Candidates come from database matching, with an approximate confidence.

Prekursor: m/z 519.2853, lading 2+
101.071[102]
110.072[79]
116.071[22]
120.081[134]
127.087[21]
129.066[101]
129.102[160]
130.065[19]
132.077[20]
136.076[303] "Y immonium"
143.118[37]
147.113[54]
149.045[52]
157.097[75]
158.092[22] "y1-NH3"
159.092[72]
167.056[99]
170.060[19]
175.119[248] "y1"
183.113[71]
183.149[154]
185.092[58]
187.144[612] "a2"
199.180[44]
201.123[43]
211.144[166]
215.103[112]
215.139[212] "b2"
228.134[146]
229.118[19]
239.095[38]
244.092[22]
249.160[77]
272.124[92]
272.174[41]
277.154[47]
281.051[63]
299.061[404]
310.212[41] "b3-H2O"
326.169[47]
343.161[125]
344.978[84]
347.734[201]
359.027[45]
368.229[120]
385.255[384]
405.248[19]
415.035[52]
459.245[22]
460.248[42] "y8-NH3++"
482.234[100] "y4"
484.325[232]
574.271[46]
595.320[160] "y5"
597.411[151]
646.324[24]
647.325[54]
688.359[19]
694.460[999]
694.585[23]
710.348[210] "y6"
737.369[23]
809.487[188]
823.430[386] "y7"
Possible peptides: {"TLLDISGYR": "99%"}
Modified residues: none; Calculated monoisotopic mass: 1036.5553 Da; Matched intensity: 30%; Bonds covered: 5 of 8; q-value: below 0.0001; Protein: Protein Smaug homolog 1 (SAMD4A, Q9UPU9); Protein's organism: Homo sapiens; Measured neutral mass: 1036.556 Da; Residues the ladder does not order: T1-L2, S6-Y8
Probable co-eluting peptide: AGVDPLVPLR, 2+, precursor 518.81. Ions: b2 (129.066), b3 (228.134), b4 (343.161), y3 (385.255), y4 (484.325), y5 (597.411), y6 (694.460), y7 (809.487)

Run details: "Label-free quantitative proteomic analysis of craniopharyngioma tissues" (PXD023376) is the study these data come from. organism=Homo sapiens. Frozen tumor tissue digested with trypsin; label-free nanoLC-MS/MS on Ultimate 3000 RSLC with EASY-Spray C18 50 cm column coupled to Q Exactive Plus, data-dependent top-15 HCD acquisition. Recorded for this sample: material: tumor tissue; clinical group: adamantinomatous craniopharyngioma. Proteolytic enzyme: trypsin. Fragmentation was carried out by HCD, with Q Exactive Plus as the instrument.